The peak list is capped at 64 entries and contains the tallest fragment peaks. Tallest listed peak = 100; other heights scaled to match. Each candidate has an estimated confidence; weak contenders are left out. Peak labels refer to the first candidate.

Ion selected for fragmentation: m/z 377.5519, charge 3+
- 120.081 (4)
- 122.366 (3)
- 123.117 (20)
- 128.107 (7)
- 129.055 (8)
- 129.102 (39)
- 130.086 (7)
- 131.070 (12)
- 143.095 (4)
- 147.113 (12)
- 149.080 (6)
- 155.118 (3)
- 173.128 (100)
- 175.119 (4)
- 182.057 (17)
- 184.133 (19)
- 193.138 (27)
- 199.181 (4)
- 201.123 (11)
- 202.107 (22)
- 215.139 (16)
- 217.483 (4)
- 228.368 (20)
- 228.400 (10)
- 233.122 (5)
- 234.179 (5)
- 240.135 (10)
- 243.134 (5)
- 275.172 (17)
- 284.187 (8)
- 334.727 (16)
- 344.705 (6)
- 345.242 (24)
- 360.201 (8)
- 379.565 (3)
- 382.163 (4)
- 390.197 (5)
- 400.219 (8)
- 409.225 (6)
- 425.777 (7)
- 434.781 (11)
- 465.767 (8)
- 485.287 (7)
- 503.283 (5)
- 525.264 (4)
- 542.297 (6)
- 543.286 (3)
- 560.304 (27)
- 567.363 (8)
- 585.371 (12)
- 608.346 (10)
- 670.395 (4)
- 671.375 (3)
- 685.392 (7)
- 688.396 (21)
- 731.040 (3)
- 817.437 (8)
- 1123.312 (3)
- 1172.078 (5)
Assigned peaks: 147.11 is y1, 275.17 is y3, 390.20 is y4, 503.28 is y5, 560.30 is y6, 688.40 is y7, 344.71 is y7²⁺, 817.44 is y8, 409.23 is y8²⁺, 465.77 is y9²⁺, 201.12 is b2, 129.10 is y1-H2O, 130.09 is y1-NH3, 542.30 is y6-H2O, 670.40 is y7-H2O, 671.38 is y7-NH3, 400.22 is y8-H2O²⁺, 173.13 is a2
Interpretation: SLLEKGLDGAK
Probability: 99%
PTMs: none
Elemental formula: C49H87N13O17
Monoisotopic mass: 1129.6343 Da
Error: -0.4 ppm
Explained intensity: 44%
Bonds covered: 8 of 10
Neutral mass: 1129.634 Da
Cleavage: one end was not made by the enzyme
Residues the ladder does not order: S1-L2, G9-A10

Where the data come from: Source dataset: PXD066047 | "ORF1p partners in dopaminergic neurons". The study's record names Homo sapiens and Mus musculus. Recorded for this sample: material: differentiated dopaminergic neurons. The protein sample was treated with trypsin for digestion. Run on Orbitrap Exploris 480, fragmented with HCD.